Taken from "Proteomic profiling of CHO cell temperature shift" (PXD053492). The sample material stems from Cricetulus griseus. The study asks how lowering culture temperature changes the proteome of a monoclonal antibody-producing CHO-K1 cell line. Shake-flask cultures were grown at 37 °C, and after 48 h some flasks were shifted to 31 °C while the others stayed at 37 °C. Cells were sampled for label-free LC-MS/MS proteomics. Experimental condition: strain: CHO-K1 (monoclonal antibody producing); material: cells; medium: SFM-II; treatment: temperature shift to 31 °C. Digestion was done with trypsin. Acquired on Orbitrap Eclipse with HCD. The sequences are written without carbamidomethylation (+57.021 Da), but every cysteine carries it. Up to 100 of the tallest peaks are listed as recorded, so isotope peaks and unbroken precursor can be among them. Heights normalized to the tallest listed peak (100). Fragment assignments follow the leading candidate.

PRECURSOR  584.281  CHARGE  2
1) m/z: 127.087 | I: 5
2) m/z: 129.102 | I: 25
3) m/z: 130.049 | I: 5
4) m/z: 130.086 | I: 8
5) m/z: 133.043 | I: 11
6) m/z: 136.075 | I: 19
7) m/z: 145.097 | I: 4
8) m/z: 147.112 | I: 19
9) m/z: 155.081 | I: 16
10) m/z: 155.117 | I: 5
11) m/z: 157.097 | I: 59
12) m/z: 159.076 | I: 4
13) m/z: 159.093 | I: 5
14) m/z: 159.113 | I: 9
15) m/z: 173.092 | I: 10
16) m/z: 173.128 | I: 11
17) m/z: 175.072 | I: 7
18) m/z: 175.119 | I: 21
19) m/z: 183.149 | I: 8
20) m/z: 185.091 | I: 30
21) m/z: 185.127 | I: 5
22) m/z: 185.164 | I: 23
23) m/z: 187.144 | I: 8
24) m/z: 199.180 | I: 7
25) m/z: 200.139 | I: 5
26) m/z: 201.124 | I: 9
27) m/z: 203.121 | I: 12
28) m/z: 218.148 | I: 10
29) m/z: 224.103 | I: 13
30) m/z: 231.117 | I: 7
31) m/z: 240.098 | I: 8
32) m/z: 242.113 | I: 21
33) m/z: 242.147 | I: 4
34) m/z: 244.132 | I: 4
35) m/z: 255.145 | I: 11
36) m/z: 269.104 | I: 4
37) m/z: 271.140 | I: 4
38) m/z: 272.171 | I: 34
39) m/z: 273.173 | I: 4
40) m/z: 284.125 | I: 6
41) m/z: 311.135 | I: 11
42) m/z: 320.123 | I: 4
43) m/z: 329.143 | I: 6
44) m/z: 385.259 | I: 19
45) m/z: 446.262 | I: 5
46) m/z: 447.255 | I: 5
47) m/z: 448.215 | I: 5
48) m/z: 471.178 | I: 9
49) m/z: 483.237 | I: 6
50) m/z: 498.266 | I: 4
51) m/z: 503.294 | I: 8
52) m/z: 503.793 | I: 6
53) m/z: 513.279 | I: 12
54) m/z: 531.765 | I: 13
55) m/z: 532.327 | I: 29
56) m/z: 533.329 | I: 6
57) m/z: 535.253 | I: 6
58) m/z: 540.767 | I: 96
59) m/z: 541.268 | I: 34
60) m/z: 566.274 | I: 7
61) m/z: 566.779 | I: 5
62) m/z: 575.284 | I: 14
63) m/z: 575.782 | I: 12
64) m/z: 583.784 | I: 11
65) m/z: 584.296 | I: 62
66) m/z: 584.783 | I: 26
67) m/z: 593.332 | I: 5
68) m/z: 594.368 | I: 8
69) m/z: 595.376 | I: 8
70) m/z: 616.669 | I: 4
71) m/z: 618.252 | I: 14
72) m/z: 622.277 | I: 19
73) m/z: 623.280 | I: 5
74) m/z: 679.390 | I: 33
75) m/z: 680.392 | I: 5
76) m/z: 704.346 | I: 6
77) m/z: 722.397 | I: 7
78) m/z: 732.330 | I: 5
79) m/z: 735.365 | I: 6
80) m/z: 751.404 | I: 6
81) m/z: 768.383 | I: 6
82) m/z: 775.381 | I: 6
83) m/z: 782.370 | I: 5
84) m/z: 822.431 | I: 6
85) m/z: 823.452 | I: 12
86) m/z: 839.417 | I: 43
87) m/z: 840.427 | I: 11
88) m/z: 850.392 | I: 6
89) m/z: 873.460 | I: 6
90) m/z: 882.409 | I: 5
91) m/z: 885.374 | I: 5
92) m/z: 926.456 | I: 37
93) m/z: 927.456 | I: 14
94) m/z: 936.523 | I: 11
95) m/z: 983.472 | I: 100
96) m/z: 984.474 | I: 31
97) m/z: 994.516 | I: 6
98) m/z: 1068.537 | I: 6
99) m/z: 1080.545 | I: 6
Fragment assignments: y1 at 175.119; y2 at 272.171; y3 at 385.259; y4 at 532.327; y5 at 679.390; y6 at 839.417; y7 at 926.456; y8 at 983.472; y9 at 1080.545; y9++ at 540.767; b2 at 185.091; b3 at 242.113; b4 at 329.143; y2-NH3 at 255.145; y8-H2O++ at 483.237; y9-H2O++ at 531.765; b3-H2O at 224.103; b4-H2O at 311.135; a2 at 157.097; precursor-H2O++ at 575.284; int(PG-CO) at 127.087; int(PG) at 155.081; C(cam) immonium at 133.043; y2 iso1 at 273.173; y4 iso1 at 533.329; y9++ iso1 at 541.268; precursor-H2O++ iso1 at 575.782; y5 iso1 at 680.392; y6 iso1 at 840.427; y7 iso1 at 927.456; y8 iso1 at 984.474
Match: SPGSCFFLPR, 0.99
PTMs: only the fixed ones
Calculated monoisotopic mass: 1166.5543 Da
Explained intensity: 56%
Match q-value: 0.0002
Observed mass: 1166.547 Da
Order not fixed by the main ion series: none